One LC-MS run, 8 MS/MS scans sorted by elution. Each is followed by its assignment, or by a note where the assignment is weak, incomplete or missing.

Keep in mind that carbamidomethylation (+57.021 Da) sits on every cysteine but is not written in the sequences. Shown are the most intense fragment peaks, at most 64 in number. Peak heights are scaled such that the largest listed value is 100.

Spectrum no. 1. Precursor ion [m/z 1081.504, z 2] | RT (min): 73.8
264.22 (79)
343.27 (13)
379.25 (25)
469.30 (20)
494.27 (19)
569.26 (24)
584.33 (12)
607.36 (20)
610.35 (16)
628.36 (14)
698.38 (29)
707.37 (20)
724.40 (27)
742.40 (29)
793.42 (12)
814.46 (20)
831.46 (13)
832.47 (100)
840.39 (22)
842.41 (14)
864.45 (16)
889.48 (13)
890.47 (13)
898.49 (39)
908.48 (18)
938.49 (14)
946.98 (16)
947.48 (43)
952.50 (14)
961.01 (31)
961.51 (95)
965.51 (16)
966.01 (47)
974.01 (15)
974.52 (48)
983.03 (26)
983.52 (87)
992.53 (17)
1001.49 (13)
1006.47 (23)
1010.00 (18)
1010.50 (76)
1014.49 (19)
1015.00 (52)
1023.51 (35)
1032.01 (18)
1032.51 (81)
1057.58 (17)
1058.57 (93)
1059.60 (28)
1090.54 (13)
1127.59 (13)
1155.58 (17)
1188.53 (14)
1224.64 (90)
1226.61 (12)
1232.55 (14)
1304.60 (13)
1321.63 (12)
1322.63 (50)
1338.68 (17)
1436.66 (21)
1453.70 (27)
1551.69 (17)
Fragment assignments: [(264.22, "y2"), (343.27, "internal PLK[Label:2H(4)]"), (379.25, "y3"), (494.27, "y4"), (569.26, "internal PQLDD"), (607.36, "y5"), (628.36, "b6-H3PO4"), (742.40, "b7-H3PO4"), (793.42, "y14-H3PO4++"), (814.46, "y7-H2O"), (832.47, "y7"), (840.39, "b7"), (842.41, "y14++"), (898.49, "y16-H3PO4++"), (947.48, "y16++"), (961.51, "y8"), (1032.51, "parent-H3PO4++"), (1058.57, "y9"), (1127.59, "y10-H3PO4"), (1224.64, "y11-H3PO4"), (1232.55, "b11-H3PO4"), (1304.60, "y11-H2O"), (1322.63, "y11"), (1338.68, "y12-H3PO4"), (1436.66, "y12"), (1453.70, "y13-H3PO4"), (1551.69, "y13")]
Suggested sequence: TS[Phospho]PLK[Label:2H(4)]DNPS[Phospho]PEPQLDDIK[Label:2H(4)] - fair, 80%; else T[Phospho]SPLK[Label:2H(4)]DNPS[Phospho]PEPQLDDIK[Label:2H(4)] - speculative, 15%

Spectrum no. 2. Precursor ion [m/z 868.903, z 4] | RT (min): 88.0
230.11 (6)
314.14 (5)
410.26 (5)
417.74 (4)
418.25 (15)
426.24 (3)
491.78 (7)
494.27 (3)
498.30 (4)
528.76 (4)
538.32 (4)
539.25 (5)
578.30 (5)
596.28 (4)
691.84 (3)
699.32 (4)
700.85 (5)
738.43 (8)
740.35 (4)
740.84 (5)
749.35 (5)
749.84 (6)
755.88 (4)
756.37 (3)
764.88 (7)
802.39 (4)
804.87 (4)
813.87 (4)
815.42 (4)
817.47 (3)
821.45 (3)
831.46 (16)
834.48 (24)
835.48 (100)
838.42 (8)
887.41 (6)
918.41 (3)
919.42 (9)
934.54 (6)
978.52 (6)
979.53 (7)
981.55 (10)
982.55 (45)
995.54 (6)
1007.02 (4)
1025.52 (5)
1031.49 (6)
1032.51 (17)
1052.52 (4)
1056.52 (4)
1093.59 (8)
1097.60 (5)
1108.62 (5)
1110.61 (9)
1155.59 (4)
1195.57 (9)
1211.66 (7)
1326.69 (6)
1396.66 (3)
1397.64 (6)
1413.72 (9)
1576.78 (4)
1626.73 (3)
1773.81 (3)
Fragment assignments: [(528.76, "b9++"), (578.30, "b10++"), (691.84, "b13-H3PO4++"), (740.84, "b13++"), (749.35, "b14-H3PO4++"), (978.52, "y8-NH3"), (995.54, "y8"), (1032.51, "y18++"), (1056.52, "b9"), (1108.62, "y9"), (1155.59, "b10")]
Suggested sequence: GNHVIR[Label:13C(6)]DEEVS[Phospho]SADIS[Phospho]SSSEVISQHLVSYR[Label:13C(6)] - speculative, 10%; else GNHVIR[Label:13C(6)]DEEVS[Phospho]SADISS[Phospho]SSEVISQHLVSYR[Label:13C(6)] - speculative, 10%; else GNHVIR[Label:13C(6)]DEEVSS[Phospho]ADIS[Phospho]SSSEVISQHLVSYR[Label:13C(6)] - speculative, 5%; else GNHVIR[Label:13C(6)]DEEVS[Phospho]SADISSSS[Phospho]EVISQHLVSYR[Label:13C(6)] - speculative, 5%; else something unlisted - fair, 70%

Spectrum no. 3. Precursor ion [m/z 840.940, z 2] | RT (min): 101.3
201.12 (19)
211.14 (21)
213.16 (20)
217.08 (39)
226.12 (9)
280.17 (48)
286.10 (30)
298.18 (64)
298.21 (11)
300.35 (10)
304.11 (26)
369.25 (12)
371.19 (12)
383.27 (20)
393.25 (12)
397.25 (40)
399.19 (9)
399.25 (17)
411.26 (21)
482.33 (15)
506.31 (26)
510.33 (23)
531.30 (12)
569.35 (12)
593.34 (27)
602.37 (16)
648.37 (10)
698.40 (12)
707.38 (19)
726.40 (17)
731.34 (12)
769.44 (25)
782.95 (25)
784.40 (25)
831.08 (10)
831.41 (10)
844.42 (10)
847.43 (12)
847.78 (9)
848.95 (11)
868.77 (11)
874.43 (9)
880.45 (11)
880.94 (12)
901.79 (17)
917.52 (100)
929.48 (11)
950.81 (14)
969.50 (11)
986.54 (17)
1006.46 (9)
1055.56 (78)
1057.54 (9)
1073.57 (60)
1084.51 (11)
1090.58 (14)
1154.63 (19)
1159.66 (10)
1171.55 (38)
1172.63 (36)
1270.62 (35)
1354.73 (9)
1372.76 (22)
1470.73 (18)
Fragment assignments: [(201.12, "internal SI"), (211.14, "b2"), (213.16, "internal IV"), (280.17, "b3-H2O"), (298.18, "b3"), (383.27, "a4"), (393.25, "b4-H2O"), (397.25, "internal PSIV"), (411.26, "b4"), (506.31, "y4"), (510.33, "b5"), (593.34, "y5"), (707.38, "y6"), (784.40, "y14++"), (917.52, "y8"), (986.54, "y9-H3PO4"), (1073.57, "y10-H3PO4"), (1084.51, "y9"), (1171.55, "y10"), (1270.62, "y11"), (1372.76, "y13-H3PO4"), (1470.73, "y13")]
Suggested sequence: IPSIVSS[Phospho]PLNSPLDR[Label:13C(6)] - firm, 99%
Share of listed intensity explained: 51%

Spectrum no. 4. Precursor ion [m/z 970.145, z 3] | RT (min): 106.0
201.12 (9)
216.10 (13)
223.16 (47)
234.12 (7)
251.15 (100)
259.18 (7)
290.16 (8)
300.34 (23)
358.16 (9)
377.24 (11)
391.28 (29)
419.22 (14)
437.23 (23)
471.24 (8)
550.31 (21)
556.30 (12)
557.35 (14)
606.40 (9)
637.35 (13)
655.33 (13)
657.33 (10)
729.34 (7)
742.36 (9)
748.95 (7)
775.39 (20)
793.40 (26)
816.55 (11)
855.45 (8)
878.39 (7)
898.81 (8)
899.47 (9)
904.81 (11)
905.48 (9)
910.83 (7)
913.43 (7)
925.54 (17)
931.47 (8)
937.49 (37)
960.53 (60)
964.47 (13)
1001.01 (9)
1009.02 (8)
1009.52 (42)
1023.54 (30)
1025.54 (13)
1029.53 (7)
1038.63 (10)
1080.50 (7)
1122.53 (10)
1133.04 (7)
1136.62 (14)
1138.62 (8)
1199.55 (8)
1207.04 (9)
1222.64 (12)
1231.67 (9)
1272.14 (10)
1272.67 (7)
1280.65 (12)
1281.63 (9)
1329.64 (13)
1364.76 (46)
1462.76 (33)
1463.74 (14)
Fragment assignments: [(201.12, "internal LS"), (223.16, "a2"), (251.15, "b2"), (391.28, "y3"), (419.22, "b3-H2O"), (437.23, "b3"), (550.31, "b4"), (556.30, "internal PPDNK[Label:2H(4)]"), (557.35, "y5-H3PO4"), (637.35, "b5"), (655.33, "y5"), (742.36, "y6"), (748.95, "y15-H3PO4++"), (793.40, "b7-H3PO4"), (855.45, "y7"), (878.39, "b16-NH3++"), (925.54, "y9-H3PO4"), (937.49, "parent-H3PO4+++"), (960.53, "y19-H3PO4++"), (964.47, "parent-NH3+++"), (1001.01, "y19-NH3++"), (1009.52, "y19++"), (1023.54, "y9"), (1038.63, "y10-H3PO4"), (1136.62, "y10"), (1280.65, "y24-H3PO4++"), (1329.64, "y24++"), (1364.76, "y14-H3PO4"), (1462.76, "y14")]
Suggested sequence: HLWLSSS[Phospho]PPDNK[Label:2H(4)]PGGDLPALSPS[Phospho]PIR[Label:13C(6)] - good, 85%; else HLWLSS[Phospho]SPPDNK[Label:2H(4)]PGGDLPALSPS[Phospho]PIR[Label:13C(6)] - speculative, 10%
Share of listed intensity explained: 67%

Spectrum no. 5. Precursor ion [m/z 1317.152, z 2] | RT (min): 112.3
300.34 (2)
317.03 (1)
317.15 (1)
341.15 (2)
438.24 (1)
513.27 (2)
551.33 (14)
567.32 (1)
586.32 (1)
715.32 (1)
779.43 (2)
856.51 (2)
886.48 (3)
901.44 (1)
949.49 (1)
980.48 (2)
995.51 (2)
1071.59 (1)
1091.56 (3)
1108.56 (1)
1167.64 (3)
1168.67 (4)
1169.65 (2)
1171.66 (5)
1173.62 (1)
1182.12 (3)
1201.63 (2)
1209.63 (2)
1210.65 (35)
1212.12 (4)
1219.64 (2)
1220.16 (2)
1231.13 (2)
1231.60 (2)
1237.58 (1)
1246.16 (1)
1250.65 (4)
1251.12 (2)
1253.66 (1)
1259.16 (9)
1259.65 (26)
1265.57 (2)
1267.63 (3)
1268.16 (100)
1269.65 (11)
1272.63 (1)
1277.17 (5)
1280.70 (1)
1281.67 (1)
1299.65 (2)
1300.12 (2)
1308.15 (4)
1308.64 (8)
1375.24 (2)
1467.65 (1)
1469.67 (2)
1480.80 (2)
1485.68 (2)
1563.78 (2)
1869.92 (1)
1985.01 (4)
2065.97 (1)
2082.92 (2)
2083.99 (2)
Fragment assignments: [(438.24, "y4"), (551.33, "y5"), (779.43, "y7"), (886.48, "y16++"), (949.49, "y18-H2O++"), (995.51, "y9"), (1091.56, "y10-NH3"), (1182.12, "y23-H3PO4++"), (1209.63, "y11"), (1210.65, "y24-H3PO4++"), (1231.13, "y23++"), (1250.65, "y24-H2O++"), (1251.12, "y24-NH3++"), (1259.65, "y24++"), (1268.16, "parent-H3PO4++"), (1280.70, "y12"), (1308.15, "parent-H2O++"), (1308.64, "parent-NH3++"), (1480.80, "y14"), (1985.01, "b20-H3PO4"), (2065.97, "b20-NH3")]
Suggested sequence: DGPPS[Phospho]ALGSR[Label:13C(6)]ESLATLSELDLGAER[Label:13C(6)] - tentative, 50%; else DGPPSALGS[Phospho]R[Label:13C(6)]ESLATLSELDLGAER[Label:13C(6)] - tentative, 40%

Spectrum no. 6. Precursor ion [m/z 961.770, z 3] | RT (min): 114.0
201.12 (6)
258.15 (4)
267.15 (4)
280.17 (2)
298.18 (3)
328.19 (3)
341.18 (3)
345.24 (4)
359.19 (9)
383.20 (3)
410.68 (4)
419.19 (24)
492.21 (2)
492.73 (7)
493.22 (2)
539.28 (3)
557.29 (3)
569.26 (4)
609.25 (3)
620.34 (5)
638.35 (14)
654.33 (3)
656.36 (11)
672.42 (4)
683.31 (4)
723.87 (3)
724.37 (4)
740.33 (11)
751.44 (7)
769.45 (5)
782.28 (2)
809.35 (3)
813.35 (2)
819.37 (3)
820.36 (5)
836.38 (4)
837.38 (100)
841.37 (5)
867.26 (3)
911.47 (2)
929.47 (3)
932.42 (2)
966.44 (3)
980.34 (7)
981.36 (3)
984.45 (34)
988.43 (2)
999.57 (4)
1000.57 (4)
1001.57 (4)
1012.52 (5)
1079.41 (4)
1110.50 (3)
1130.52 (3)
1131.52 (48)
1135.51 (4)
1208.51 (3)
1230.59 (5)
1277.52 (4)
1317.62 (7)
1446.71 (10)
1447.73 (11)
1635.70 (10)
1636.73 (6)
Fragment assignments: [(201.12, "b2"), (258.15, "b3"), (280.17, "internal PTV-H2O"), (298.18, "internal PTV"), (341.18, "b4-H2O"), (359.19, "b4"), (383.20, "y3"), (410.68, "y8-NH3++"), (419.19, "y8++"), (492.73, "y9++"), (539.28, "b6-H2O"), (557.29, "b6"), (569.26, "y5"), (638.35, "b7-H2O"), (656.36, "b7"), (683.31, "y6"), (740.33, "y7"), (751.44, "b8-H2O"), (769.45, "b8"), (819.37, "y8-H2O"), (820.36, "y8-NH3"), (837.38, "y8"), (911.47, "b9-H2O"), (929.47, "b9"), (966.44, "y9-H2O"), (984.45, "y9"), (1012.52, "b10-H3PO4"), (1110.50, "b10"), (1131.52, "y10"), (1230.59, "y11"), (1317.62, "y12"), (1635.70, "b15-H2O")]
Suggested sequence: SLGTPTVICT[Phospho]PTEESVFFPGNGESDR[Label:13C(6)] - good, 90%; else SLGTPTVICTPT[Phospho]EESVFFPGNGESDR[Label:13C(6)] - speculative, 10%
Share of listed intensity explained: 73%

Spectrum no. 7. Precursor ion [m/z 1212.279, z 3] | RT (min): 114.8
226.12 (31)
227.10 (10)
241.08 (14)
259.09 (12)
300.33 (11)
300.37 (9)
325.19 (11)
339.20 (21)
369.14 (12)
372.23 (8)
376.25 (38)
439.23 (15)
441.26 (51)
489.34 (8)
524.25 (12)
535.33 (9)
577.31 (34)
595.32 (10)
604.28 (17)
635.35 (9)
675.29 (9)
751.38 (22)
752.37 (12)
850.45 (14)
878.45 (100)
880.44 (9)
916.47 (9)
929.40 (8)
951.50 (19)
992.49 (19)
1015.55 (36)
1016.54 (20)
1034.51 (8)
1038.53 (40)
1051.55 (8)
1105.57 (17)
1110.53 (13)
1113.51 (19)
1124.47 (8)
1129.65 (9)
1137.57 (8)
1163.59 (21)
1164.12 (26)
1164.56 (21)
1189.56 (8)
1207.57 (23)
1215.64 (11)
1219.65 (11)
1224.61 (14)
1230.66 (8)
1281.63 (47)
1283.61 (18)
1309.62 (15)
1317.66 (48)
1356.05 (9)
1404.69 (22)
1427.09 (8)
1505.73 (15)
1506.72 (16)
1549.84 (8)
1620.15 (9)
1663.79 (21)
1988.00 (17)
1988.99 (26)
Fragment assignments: [(226.12, "internal PQ"), (325.19, "internal LPN"), (339.20, "internal PQL"), (439.23, "internal PNQV"), (441.26, "y3"), (535.33, "internal PVPQL"), (577.31, "b6-H3PO4"), (635.35, "internal PNQVPV"), (675.29, "b6"), (878.45, "y7"), (916.47, "b9-H3PO4"), (992.49, "y8"), (1015.55, "b10-H3PO4"), (1016.54, "b20-H3PO4++"), (1105.57, "y9"), (1113.51, "b10"), (1163.59, "y21++"), (1281.63, "a12"), (1309.62, "b12"), (1317.66, "y11"), (1404.69, "y12"), (1505.73, "y13"), (1506.72, "y13 isotope"), (1549.84, "b15-H3PO4"), (1663.79, "y15"), (1988.00, "y18"), (1988.99, "y18 isotope")]
Suggested sequence: GSHS[Phospho]LLPNQVPVPQLPVQSATSPDLNPPQDPYR[Label:13C(6)] - tentative, 55%; else GS[Phospho]HSLLPNQVPVPQLPVQSATSPDLNPPQDPYR[Label:13C(6)] - speculative, 35%

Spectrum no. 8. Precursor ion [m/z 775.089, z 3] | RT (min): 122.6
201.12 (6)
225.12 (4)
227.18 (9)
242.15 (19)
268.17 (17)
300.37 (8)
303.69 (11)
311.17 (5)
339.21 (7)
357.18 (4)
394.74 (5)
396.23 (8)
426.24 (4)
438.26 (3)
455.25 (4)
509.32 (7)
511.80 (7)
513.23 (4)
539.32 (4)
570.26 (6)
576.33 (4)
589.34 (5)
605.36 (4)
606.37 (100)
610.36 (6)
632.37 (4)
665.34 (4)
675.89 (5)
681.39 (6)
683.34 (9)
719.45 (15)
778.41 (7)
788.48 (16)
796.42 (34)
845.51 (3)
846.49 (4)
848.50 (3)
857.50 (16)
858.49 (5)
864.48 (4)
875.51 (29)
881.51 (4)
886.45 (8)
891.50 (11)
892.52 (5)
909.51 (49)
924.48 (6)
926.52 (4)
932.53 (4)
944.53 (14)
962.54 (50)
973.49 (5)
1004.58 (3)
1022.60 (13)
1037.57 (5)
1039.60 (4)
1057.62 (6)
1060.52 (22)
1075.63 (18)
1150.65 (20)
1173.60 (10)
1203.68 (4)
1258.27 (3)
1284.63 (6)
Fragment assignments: [(201.12, "internal LS"), (227.18, "b2"), (242.15, "internal LQ"), (268.17, "y2"), (303.69, "y5++"), (339.21, "internal PLQ"), (394.74, "y7-H3PO4++"), (396.23, "y3"), (426.24, "internal PLQS"), (438.26, "y8-H3PO4++"), (509.32, "y4"), (539.32, "b6"), (589.34, "y5-NH3"), (606.37, "y5"), (610.36, "b7"), (681.39, "b8"), (719.45, "y6"), (778.41, "b9-H2O"), (788.48, "y7-H3PO4"), (796.42, "b9"), (875.51, "y8-H3PO4"), (881.51, "a10"), (886.45, "y7"), (891.50, "b10-H2O"), (909.51, "b10"), (962.54, "y9-H3PO4"), (973.49, "y8"), (1004.58, "b11-H2O"), (1022.60, "b11"), (1060.52, "y9"), (1075.63, "y10-H3PO4"), (1150.65, "b12"), (1173.60, "y10"), (1203.68, "y11-H3PO4"), (1284.63, "y11-NH3")]
Suggested sequence: LLGPSAAADILQLSSS[Phospho]LPLQSR[Label:13C(6)] - firm, 99%
Share of listed intensity explained: 78%

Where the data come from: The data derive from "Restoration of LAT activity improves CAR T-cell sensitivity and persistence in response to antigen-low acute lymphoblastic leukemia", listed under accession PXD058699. Sample from Homo sapiens. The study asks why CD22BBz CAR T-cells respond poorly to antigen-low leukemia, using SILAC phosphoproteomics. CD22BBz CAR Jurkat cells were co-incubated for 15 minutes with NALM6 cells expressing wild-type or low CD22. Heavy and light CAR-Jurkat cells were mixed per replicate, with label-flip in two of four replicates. Experimental condition: strain: Jurkat (CD22BBz CAR clone) co-incubated with NALM6; material: cells; time: 15 min co-incubation; extract: phosphopeptides (TiO2 and Fe-NTA enrichment); fraction: high pH fraction 11. The proteins underwent trypsin digestion. Acquisition: HCD on Q Exactive HF-X.